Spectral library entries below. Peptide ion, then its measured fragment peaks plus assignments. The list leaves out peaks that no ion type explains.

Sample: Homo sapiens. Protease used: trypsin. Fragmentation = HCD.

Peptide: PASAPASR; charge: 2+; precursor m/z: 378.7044
70.07 100 <P immonium>
112.09 3 <R-17 immonium>
141.10 38 <a2>
158.09 2 <y1-17>
169.10 23 <b2>
175.12 7 <y1>
245.12 2 <y2-17>
256.13 8 <b3>
262.15 3 <y2>
309.16 2 <b4-18>
327.17 2 <b4>
413.22 4 <y4-17>
430.24 12 <y4>
501.28 3 <y5>
588.31 16 <y6>
641.34 1 <y7-18>
659.35 10 <y7>
Chance of being right: 99%

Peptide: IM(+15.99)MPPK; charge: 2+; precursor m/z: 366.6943
129.10 25 <y1-18>
130.09 9 <y1-17>
147.11 24 <y1>
197.13 10 <b2-64>
201.11 5 <int MP-28>
229.10 5 <int MP>
244.17 26 <y2>
261.13 20 <b2>
279.08 2 <int M(+15.99)M>
323.21 5 <y3-18>
334.69 12 <p-64^2+>
341.22 100 <y3>
392.17 8 <b3>
425.22 4 <b4-64>
454.25 4 <y4-18>
472.26 31 <y4>
555.30 14 <y5-64>
619.29 39 <y5>
Chance of being right: 99%